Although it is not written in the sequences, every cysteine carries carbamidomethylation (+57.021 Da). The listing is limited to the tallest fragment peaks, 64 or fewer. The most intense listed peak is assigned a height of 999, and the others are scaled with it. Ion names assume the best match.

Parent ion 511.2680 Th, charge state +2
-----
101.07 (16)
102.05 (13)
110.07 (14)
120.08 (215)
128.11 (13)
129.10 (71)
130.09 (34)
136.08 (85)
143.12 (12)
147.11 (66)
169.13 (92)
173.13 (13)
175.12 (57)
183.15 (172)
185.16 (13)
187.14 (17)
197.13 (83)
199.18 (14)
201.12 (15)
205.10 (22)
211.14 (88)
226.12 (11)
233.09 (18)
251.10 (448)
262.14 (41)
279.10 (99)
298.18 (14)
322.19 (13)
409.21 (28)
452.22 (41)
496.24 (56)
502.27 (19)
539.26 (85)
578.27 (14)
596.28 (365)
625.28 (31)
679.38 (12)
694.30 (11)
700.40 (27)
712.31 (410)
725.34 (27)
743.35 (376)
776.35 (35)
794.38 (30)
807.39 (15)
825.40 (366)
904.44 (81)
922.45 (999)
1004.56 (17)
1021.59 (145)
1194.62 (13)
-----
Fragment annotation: y(1) at 147.11 | y(2) at 262.14 | y(3) at 409.21 | y(4) at 496.24 | y(5) at 625.28 | y(6) at 712.31 | y(7) at 825.40 | y(8) at 922.45 | b(2) at 197.13 | y(1)-H2O at 129.10 | y(1)-NH3 at 130.09 | y(6)-H2O at 694.30 | y(7)-H2O at 807.39 | y(8)-H2O at 904.44 | a(2) at 169.13 | LS-CO internal at 173.13 | PL-CO internal at 183.15 | LS internal at 201.12 | PL internal at 211.14 | PLS internal at 298.18 | imm(E) at 102.05 | imm(F) at 120.08
Peptide call: VPLSESFDK
P(correct): 90%
Runners-up: none close
Modifications: none | Precursor mass error: +8.5 ppm | Backbone bonds with an ion: 8 of 8 | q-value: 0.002 | Observed mass: 1020.521 Da | Order not fixed by the main ion series: none

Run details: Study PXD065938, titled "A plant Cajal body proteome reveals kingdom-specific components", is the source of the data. The sample analysed here came from Nicotiana benthamiana. The sample: material: leaf nuclear fractions and isolated Cajal bodies; extract: fluorescence-activated sorted nuclei and particles, crosslink reversed; method: label-free, Orbitrap Exploris 480, top20 HCD; pooled peak list. Digestion was done with trypsin. Fragment peaks have been charge-reduced to 1+ wherever their charge could be determined.